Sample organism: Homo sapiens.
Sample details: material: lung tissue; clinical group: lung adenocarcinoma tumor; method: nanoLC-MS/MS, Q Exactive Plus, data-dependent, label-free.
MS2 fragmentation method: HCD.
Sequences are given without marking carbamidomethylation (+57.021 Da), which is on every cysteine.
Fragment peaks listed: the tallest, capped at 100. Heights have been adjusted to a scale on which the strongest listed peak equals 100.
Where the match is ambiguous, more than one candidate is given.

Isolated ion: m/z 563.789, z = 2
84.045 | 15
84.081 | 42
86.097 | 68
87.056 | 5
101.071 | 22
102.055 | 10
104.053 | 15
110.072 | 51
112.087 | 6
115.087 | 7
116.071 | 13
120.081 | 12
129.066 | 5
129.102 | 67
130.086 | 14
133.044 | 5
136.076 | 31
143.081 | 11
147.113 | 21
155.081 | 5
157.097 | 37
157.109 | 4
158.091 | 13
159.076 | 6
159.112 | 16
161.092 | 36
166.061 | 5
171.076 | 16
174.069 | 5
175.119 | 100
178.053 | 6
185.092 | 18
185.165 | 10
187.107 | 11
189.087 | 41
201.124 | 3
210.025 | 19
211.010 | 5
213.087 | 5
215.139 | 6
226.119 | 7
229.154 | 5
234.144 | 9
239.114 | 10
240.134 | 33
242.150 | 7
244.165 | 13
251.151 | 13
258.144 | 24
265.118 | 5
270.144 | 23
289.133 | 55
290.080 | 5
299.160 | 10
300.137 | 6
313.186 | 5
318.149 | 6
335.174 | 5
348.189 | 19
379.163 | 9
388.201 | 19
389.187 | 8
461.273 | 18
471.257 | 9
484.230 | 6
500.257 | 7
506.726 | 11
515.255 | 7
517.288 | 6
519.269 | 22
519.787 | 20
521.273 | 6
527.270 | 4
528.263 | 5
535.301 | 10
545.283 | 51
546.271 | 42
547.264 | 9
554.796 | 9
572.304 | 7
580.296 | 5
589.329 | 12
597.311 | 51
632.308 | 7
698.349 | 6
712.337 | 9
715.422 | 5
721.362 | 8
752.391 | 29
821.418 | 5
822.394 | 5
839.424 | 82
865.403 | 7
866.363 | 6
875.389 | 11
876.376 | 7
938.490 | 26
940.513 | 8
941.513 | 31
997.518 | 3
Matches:
* TSVSYQINSK, probability 0.99
Chemical formula: C48H79N13O18 | Share of listed intensity explained: 37% | Bond coverage: 8 of 9 | Source protein: Macrophage mannose receptor 1 (MRC1, P22897) | Taxon: Homo sapiens | Precursor neutral mass: 1125.563 Da
Peak labels:
839.424 y7
86.097 immonium L/I
129.102 y1-H2O
84.081 immonium K-NH3
189.087 b2
161.092 a2
136.076 immonium Y
752.391 y6
938.490 y8
270.144 b3-H2O
101.071 immonium Q
147.113 y1
348.189 y3
461.273 y4
171.076 b2-H2O
84.045 immonium Q-NH3
130.086 y1-NH3
589.329 y5
379.163 int(SYQ)
234.144 y2
572.304 y5-NH3
821.418 y7-H2O
87.056 immonium N
822.394 y7-NH3